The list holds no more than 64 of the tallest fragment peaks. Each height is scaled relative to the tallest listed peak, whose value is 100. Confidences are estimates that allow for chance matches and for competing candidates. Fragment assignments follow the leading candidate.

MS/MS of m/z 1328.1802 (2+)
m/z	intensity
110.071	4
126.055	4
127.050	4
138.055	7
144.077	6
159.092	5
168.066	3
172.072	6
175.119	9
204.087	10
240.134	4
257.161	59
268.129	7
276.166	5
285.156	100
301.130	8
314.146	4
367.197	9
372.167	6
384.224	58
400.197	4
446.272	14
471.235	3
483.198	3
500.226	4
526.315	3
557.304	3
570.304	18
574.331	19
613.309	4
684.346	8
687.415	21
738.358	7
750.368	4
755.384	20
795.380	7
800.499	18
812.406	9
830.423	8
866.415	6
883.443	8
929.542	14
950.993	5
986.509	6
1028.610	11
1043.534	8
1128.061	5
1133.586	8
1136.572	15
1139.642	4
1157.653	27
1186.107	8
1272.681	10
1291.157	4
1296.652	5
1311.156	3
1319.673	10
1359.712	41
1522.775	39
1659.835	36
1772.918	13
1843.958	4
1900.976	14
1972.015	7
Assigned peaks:
110.071  imm H
144.077  a_1
159.092  imm W
172.072  b_1
175.119  y_1
257.161  a_2
268.129  b_2-NH3
276.166  y_2
285.156  b_2
301.130  WN internal
314.146  NAGA internal
367.197  b_3-NH3
372.167  WNA internal
384.224  b_3
400.197  VWN internal
446.272  y_4
471.235  VWNA internal
557.304  y_5-NH3
570.304  b_4
574.331  y_5
684.346  b_5
687.415  y_6
738.358  b_6-NH3
755.384  b_6
795.380  b_7-NH3
800.499  y_7
812.406  b_7
830.423  y_14++
866.415  b_8-NH3
883.443  b_8
929.542  y_8
950.993  y_17++
986.509  y_18++
1028.610  y_9
1043.534  y_19++
1128.061  y_20-NH3++
1133.586  b_10
1136.572  y_20++
1139.642  y_10-H2O
1157.653  y_10
1186.107  y_21++
1272.681  y_11
1296.652  b_11
1319.673  prec-NH3++
1359.712  y_12
1522.775  y_13
1659.835  y_14
1772.918  y_15
1843.958  y_16
1900.976  y_17
1972.015  y_18
Assignment: (cam)-NLVWNAGALHYSDEVEIIQGLTR [high, 85%]
Modifications: carbamidomethylation on the N-terminus; Formula: C118H183N33O37; Monoisotopic mass: 2654.3453 Da; Precursor error: +0.2 ppm; Explained intensity: 93%; Bonds covered: 21 of 22; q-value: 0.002; From protein: Collagen alpha-1(VI) chain (COL6A1, P12109); Precursor neutral mass: 2654.346 Da

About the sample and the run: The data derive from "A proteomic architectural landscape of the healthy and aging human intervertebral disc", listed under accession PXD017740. This sample is of Homo sapiens origin. Sample conditions: material: intervertebral disc; extract: 4M guanidine hydrochloride extract, tryptic peptides; fraction: high pH reversed-phase fraction 2. Digestion: trypsin. Run on Orbitrap Fusion Lumos, fragmented with HCD.